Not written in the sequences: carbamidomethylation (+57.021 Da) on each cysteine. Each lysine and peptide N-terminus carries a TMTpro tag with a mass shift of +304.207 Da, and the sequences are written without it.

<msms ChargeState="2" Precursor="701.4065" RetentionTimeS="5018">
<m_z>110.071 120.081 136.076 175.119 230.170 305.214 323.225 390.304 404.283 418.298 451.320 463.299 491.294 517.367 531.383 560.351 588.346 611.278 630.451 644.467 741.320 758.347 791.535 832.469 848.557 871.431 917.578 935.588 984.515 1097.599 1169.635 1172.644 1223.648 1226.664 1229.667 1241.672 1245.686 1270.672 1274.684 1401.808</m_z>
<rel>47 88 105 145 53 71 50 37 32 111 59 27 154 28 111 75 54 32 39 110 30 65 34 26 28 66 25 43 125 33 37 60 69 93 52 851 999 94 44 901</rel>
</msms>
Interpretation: LLIFGSYER (confidence 0.99)
Modified residues: only the fixed ones
Calculated monoisotopic mass: 1400.7988 Da
Precursor mass error: -0.3 ppm
Matched intensity: 42%
Backbone bonds with an ion: 7 of 8
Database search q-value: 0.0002
From protein: PDZ domain-containing protein 8 (Pdzd8, D3ZXY2)
Location: 332-340
Taxon: Rattus norvegicus
Observed mass: 1400.798 Da
Stretches of unproven order: Y7-E8
Fragment matches:
* 120.08 = immonium F
* 136.08 = immonium Y
* 175.12 = y1
* 305.21 = whole tag
* 390.30 = a1
* 418.30 = b1
* 531.38 = b2
* 611.28 = y5
* 644.47 = b3
* 741.32 = y6-NH3
* 758.35 = y6
* 791.54 = b4
* 848.56 = b5
* 871.43 = y7
* 917.58 = b6-H2O
* 935.59 = b6
* 984.52 = y8
* 1401.81 = prec

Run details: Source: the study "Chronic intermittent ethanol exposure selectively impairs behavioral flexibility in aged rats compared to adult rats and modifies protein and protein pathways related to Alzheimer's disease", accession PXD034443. Species sampled: Rattus norvegicus. Experimental condition: material: hippocampus; time: young adult (8 weeks old at start); tmt mix: ethanol gavage and water gavage rats; fraction: 21. Proteolysis was carried out with trypsin. Acquisition instrument: Q Exactive HF.